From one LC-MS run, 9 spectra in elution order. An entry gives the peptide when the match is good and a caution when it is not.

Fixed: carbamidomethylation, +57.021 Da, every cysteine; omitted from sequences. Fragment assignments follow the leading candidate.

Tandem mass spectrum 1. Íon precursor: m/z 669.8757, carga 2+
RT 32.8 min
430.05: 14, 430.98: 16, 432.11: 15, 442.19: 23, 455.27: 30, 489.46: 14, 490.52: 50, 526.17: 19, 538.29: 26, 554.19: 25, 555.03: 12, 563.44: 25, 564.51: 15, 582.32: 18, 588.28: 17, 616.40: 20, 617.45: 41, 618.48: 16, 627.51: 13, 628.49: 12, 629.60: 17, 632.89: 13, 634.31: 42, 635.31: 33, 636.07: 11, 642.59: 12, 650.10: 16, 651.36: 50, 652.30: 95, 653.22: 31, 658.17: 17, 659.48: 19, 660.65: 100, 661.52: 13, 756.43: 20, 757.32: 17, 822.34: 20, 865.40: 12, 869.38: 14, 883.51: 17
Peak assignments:
* 455.27 = y4
* 526.17 = y5 +A
* 756.43 = y7 +ET
* 869.38 = y8 +I
* 563.44 = y10^2 +QQ
* 582.32 = b5
* 883.51 = b8 +ETA
* 865.40 = b8-H2O
* 660.65 = parent-H2O^2
Assignment: LVQQIETAPNPK picked at isotope +1
Reliability: confident, 99%
Competing matches: none
Mods: none | Calculated mass: 1336.7351 Da

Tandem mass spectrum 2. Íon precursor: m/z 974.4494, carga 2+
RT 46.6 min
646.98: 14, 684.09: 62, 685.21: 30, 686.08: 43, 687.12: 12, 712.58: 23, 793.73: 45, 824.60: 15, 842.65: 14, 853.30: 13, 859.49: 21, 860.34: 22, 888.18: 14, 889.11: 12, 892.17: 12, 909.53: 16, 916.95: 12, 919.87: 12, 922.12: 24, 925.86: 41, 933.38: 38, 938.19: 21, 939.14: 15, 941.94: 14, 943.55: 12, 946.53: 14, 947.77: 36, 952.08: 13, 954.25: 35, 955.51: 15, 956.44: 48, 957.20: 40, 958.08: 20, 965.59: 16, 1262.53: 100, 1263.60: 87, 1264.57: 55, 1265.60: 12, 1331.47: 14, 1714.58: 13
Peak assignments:
* 824.60 = y14^2
* 1331.47 = b10
Assignment: WLEICDDNREPVGESK picked at isotope +1
Reliability: possible, 55%
Competing matches: none

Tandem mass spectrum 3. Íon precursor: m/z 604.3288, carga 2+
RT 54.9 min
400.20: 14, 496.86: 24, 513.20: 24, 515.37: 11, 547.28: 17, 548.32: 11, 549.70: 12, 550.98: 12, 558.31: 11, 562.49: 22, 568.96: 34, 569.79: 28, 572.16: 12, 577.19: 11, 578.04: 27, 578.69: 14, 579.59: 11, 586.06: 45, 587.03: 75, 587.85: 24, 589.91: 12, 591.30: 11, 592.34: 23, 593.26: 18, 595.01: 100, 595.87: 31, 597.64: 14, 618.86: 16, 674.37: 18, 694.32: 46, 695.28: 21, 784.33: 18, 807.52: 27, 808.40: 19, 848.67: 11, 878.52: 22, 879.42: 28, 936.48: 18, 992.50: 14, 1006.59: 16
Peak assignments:
* 547.28 = y5
* 694.32 = y6 +F
* 807.52 = y7 +I
* 878.52 = y8 +A
* 1006.59 = y10 +GA
* 400.20 = b5
* 513.20 = b6 +I
* 595.01 = parent-H2O^2
* 695.28 = y6 isotope
Assignment: VTGAAIFDAVSR picked at isotope +1
Reliability: probable, 90%
Competing matches: none
Mods: none | Calculated mass: 1205.6404 Da

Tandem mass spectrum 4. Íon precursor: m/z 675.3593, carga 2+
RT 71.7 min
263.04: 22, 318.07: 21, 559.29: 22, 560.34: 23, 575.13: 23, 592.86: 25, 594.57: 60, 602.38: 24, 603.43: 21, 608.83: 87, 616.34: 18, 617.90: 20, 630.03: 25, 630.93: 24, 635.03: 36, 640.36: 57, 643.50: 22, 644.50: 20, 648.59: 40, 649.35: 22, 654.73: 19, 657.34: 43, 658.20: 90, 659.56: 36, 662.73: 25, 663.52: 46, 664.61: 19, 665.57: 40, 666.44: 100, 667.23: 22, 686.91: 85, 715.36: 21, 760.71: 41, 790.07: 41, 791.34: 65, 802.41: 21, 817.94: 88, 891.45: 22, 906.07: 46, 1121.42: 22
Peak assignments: none
Assignment: none found

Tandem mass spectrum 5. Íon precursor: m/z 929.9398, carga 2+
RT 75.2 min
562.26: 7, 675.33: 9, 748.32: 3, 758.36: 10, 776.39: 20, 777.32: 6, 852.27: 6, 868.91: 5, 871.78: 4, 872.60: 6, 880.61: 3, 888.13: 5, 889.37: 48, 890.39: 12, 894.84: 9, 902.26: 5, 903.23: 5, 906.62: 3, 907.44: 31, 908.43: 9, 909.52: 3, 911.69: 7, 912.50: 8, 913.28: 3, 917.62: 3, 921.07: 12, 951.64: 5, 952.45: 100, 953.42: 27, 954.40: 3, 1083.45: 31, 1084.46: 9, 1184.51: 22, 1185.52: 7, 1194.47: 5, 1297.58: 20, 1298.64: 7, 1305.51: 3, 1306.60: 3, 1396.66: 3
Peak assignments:
* 852.27 = y7
* 951.64 = y8 +V
* 1194.47 = y10 +NE
* 894.84 = y15^2
* 921.07 = parent-H2O^2
Assignment: AMLTTFNEVDMTNLMK
Reliability: likely, 70%
Competing matches: none

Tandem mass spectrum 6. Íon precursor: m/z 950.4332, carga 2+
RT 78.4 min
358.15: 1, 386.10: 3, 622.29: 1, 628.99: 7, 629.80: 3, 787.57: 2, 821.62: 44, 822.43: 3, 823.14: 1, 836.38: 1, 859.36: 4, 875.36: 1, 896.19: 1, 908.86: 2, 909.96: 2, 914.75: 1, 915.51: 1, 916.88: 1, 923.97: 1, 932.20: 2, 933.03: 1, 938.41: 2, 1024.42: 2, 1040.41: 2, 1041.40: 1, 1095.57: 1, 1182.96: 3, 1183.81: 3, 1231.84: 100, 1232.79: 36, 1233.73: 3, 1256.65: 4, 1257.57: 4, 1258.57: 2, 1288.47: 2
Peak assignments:
* 622.29 = y5
* 836.38 = y7 +DV
Assignment: M(ox)TAIEELAGMDVLCSDK picked at isotope +1
Reliability: possible, 45%
Competing matches: none

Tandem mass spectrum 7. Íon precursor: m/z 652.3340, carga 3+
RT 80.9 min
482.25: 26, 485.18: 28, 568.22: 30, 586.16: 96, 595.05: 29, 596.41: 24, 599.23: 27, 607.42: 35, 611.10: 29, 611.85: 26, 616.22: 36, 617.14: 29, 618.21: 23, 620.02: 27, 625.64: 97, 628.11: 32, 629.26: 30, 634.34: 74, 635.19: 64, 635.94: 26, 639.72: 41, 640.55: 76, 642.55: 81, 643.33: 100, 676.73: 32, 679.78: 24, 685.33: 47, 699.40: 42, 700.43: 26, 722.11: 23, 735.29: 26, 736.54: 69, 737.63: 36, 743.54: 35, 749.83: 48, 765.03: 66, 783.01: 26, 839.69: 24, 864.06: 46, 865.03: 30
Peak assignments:
* 485.18 = y3 +YFR
* 586.16 = y4 +T
* 783.01 = y12^2
* 735.29 = b12^2
* 699.40 = y5 or b6
Assignment: FKNPPDWQEILTYFR picked at isotope +1
Reliability: possible, 60%
Competing matches: none

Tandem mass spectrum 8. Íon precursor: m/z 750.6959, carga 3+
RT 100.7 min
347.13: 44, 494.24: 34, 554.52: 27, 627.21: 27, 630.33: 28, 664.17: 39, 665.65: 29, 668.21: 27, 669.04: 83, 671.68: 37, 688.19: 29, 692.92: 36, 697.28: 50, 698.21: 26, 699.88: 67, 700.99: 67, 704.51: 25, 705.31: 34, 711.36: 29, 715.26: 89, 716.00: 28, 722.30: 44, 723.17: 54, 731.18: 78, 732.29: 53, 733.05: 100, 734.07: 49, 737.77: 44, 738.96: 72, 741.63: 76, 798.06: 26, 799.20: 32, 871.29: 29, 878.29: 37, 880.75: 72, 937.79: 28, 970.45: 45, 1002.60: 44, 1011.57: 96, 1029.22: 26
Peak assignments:
* 347.13 = y3 +TAR
* 494.24 = y4 +F
* 722.30 = y6 +DL
* 627.21 = y11^2
* 1011.57 = y18^2
* 664.17 = b12^2
* 699.88 = b13^2 +A
* 878.29 = b16^2 +EDL
* 1002.60 = b18^2 +FT
* 1029.22 = b19-H2O^2
Assignment: NLPSELDDISGWAEDLFTAR picked at isotope +1
Reliability: probable, 90%
Competing matches: none
Mods: none | Calculated mass: 2248.0648 Da

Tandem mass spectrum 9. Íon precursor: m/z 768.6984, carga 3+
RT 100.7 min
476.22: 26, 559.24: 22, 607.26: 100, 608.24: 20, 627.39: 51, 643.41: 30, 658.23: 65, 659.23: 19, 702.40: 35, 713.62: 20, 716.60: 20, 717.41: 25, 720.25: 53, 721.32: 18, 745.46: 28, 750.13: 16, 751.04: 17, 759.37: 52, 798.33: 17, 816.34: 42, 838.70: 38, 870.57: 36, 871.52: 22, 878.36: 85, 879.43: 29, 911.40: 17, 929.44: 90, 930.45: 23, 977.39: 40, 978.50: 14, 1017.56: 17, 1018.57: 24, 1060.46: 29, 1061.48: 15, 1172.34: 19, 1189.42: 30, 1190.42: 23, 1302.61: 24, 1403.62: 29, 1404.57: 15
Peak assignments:
* 716.60 = y6
* 870.57 = y8 +GP
* 1017.56 = y9 +F
* 759.37 = y13^2
* 1172.34 = b9
* 643.41 = b10^2 +I
* 745.46 = b12^2 +FG
* 750.13 = y13-H2O^2
* 871.52 = y8 isotope
Assignment: SDMECYQEEIFGPVLLLMK picked at isotope +2
Reliability: likely, 65%
Competing matches: none

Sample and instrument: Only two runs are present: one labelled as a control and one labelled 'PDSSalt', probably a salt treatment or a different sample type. The protease here was trypsin. Tandem mass spectra were obtained by CID. Low-resolution MS/MS; allow 0.5 m/z on fragment masses.